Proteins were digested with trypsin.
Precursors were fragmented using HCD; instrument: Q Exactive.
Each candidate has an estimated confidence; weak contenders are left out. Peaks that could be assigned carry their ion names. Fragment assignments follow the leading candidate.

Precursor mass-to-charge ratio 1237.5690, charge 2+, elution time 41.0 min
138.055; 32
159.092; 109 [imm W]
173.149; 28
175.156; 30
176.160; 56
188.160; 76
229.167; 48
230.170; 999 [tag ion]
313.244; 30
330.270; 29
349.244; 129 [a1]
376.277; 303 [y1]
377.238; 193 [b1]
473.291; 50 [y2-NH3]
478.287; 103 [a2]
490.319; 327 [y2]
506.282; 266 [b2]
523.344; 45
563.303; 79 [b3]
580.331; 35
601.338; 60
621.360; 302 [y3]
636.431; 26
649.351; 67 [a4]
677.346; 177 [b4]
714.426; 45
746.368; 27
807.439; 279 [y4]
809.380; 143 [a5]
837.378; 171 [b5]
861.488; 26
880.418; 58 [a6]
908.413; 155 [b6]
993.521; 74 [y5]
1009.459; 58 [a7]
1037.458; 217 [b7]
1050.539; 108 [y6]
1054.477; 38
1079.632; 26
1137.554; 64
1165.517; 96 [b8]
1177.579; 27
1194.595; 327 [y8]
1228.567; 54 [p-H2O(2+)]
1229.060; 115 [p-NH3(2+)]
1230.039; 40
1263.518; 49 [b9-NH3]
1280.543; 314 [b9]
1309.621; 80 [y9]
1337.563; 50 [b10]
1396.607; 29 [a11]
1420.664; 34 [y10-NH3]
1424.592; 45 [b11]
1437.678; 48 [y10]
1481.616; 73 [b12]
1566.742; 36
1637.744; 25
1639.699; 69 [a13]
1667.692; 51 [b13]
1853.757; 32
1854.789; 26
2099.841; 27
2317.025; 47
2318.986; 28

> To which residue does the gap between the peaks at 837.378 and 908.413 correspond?
Peak-to-peak difference 71.035; matches alanine (A), residue mass 71.037.

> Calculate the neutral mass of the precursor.
Taking the proton mass 1.00728 off the m/z and then multiplying by 2 gives 2473.123 Da.

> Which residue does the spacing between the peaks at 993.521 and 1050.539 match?
The gap amounts to 57.018; the matching residue is glycine (G) at residue mass 57.021.

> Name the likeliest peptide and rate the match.
[+229.1629]-FEGNC[+57.0215]AEQDGSGWWMNK[+229.1629] [firm, 99%]

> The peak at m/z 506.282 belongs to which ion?
Peak at m/z 506.282, assigned b2: the first 2 residues (FE), charge 1+.

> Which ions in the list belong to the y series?
y1, y2, y3, y4, y5, y6, y8, y9 and y10.

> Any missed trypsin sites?
None were missed.